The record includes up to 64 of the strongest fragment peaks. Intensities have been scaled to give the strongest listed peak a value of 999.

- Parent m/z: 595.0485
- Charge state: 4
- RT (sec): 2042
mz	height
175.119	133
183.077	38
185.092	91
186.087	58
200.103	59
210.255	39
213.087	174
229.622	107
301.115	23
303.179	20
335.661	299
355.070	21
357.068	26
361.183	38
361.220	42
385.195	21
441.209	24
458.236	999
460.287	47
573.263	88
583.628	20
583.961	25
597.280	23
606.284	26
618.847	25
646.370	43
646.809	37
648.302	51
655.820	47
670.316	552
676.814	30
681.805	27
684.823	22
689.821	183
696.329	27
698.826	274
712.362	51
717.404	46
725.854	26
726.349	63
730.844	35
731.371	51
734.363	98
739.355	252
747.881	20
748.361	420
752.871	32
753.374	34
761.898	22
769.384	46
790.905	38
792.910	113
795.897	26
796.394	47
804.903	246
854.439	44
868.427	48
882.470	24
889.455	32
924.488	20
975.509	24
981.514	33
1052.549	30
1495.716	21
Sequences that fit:
1. NADQTTEHLRETVIVPDPADR 99%
PTMs: none
Chemical formula: C99H161N31O37
Theoretical neutral mass: 2376.1670 Da
Bonds covered: 12 of 20
Fragment assignments: {"458.236": "y4+", "670.316": "y6+", "748.361": "b13++", "335.661": "y6++", "698.826": "b12++", "739.355": "b13-H2O++", "804.903": "b14++", "689.821": "b12-H2O++", "213.087": "int PD", "175.119": "y1+", "229.622": "y4++", "185.092": "int PD-CO", "573.263": "y5+", "186.087": "b2+", "731.371": "y19+++", "648.302": "b11++", "796.394": "b14-NH3++", "769.384": "y7+", "854.439": "b15++", "361.183": "y3+", "795.897": "b14-H2O++", "882.470": "y8+", "441.209": "y4-NH3+", "301.115": "b3+", "385.195": "y7++", "1495.716": "b13+", "924.488": "y16++"}

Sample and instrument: The specimen is from Cupriavidus necator H16. Sample conditions: strain: H16 (DSM 428); genome: GCA_000009285.2; material: whole cells; setting: chemostat steady state; medium: minimal medium, ammonium limitation (fructose carbon source); dilution rate: 0.20 per hour. Protease: trypsin. Which instrument and fragmentation? Q Exactive HF and HCD.